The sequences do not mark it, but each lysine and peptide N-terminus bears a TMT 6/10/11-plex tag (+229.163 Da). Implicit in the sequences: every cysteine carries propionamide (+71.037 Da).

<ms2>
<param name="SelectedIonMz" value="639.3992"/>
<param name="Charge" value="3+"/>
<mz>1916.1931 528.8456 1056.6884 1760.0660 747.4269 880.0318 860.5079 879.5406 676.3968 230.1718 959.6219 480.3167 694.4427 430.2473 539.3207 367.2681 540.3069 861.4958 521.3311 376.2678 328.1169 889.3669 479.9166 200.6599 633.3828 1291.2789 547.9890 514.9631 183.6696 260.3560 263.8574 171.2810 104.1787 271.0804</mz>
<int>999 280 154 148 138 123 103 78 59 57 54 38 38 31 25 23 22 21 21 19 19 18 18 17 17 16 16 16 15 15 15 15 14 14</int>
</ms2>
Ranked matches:
1) EAVFALPPEKK | firm, 99%
Monoisotopic mass: 1915.1751 Da | Precursor mass error: +0.3 ppm | Explained intensity: 74% | Cleavages seen: 7 of 10 | Protein match: Disheveled-associated activator of morphogenesis 2 (Daam2, Q80U19) | Order taken from the database: E1-A2, P8-E9
Peak identities: {"1916.1931": "p", "528.8456": "y5++", "1056.6884": "y5", "747.4269": "b5", "860.5079": "b6", "676.3968": "b4", "230.1718": "cleaved tag", "959.6219": "y4", "480.3167": "y4++", "694.4427": "y8++", "430.2473": "b2", "367.2681": "y2++"}

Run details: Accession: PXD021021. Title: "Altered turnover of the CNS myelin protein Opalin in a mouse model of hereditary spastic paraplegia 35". Material from Mus musculus was analysed. Conditions of this sample: material: brain myelin; mixed conditions: wild type and FA2H knockout at 6, 13 and 17 months. For digestion, trypsin was used. These spectra were measured on LTQ Orbitrap Velos. Peaks come from MaxQuant's processed lists, in which most multiply charged fragments are given as 1+.